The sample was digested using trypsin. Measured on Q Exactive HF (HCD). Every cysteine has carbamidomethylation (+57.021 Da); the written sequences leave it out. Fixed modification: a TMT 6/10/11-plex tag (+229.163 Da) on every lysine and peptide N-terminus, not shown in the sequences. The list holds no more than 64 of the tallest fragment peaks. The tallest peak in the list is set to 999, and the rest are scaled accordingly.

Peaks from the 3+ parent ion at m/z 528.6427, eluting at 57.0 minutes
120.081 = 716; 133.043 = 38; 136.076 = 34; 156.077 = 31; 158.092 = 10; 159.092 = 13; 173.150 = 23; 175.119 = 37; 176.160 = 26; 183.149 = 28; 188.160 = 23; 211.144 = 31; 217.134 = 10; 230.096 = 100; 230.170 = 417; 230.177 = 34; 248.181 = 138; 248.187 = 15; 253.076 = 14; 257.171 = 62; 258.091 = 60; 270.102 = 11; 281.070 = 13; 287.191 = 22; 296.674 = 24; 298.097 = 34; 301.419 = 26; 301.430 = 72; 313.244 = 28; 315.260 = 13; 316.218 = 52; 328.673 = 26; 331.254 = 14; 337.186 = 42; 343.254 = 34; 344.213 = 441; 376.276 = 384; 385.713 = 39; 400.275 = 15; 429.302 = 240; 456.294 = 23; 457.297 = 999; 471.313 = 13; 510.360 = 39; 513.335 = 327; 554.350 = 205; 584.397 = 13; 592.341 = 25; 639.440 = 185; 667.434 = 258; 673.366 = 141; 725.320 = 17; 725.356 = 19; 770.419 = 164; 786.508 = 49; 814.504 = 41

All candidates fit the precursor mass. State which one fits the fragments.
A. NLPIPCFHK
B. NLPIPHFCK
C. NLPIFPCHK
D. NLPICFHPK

Option: C; peptide: NLPIFPCHK. Counting the matched b and y ions gives 7 for A, 5 for B, 12 for C and 5 for D.

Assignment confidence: 0.99
Peak assignments: b2 at 457.297 | F immonium at 120.081 | b1 at 344.213 | intact tag at 230.170 | y1 at 376.276 | y2 at 513.335 | b4 at 667.434 | a2 at 429.302 | b3 at 554.350 | a4 at 639.440 | y4 at 770.419 | y3 at 673.366 | int(PC-CO) at 230.096 | y2^2 at 257.171 | int(PC) at 258.091 | a1 at 316.218 | a5 at 786.508 | y3^2 at 337.186 | b5 at 814.504 | y4^2 at 385.713 | C(cam) immonium at 133.043 | int(CH) at 298.097 | int(LP) at 211.144 | int(LP-CO) at 183.149 | y3-NH3^2 at 328.673 | int(CH-CO) at 270.102